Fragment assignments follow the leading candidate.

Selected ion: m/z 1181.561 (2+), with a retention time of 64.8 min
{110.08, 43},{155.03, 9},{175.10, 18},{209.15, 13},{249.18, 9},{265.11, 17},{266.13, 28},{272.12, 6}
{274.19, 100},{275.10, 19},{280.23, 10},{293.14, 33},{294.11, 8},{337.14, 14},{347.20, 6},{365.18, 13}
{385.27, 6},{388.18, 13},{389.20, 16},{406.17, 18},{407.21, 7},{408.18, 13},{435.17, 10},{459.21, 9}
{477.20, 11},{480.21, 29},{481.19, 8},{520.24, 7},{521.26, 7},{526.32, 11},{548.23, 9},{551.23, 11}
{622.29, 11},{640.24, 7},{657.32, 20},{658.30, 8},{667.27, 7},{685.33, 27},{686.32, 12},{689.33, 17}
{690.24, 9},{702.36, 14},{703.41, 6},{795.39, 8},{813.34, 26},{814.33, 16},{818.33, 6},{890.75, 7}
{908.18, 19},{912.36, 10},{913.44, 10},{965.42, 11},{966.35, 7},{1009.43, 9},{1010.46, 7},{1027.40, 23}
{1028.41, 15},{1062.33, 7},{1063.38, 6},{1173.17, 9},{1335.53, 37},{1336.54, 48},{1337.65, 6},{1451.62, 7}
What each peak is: 175.10 = y1 | 274.19 = y2 | 389.20 = y3 | 526.32 = y4 | 689.33 = y5 | 818.33 = y6 | 965.42 = y7 | 1335.53 = y11 | 908.18 = y15 2+ | 293.14 = b2 | 406.17 = b3 | 477.20 = b4 | 548.23 = b5 | 685.33 = b6 | 813.34 = b7 | 912.36 = b8 | 1027.40 = b9 | 388.18 = b3-H2O | 459.21 = b4-H2O | 667.27 = b6-H2O | 795.39 = b7-H2O | 1009.43 = b9-H2O | 265.11 = a2 | 520.24 = a5 | 657.32 = a6 | 110.08 = H immonium | 407.21 = b3 M+1 | 686.32 = b6 M+1 | 690.24 = y5 M+1 | 814.33 = b7 M+1 | 966.35 = y7 M+1 | 1028.41 = b9 M+1
Assignment: EYIAAHQVDPSSVFEYHDVR
Confidence: confident, 99%
Monoisotopic mass: 2361.1026 Da
Cleavages seen: 15 of 19
Taxon: Salmonella phage
Stretches of unproven order: E1-Y2, P10-V13

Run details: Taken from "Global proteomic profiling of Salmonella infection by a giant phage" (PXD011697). Origin (species): Salmonella phage SPN3US. Proteins were subjected to digestion with trypsin. MS/MS acquired on Orbitrap Fusion Lumos. MS2 resolution: low (0.5 m/z tolerance).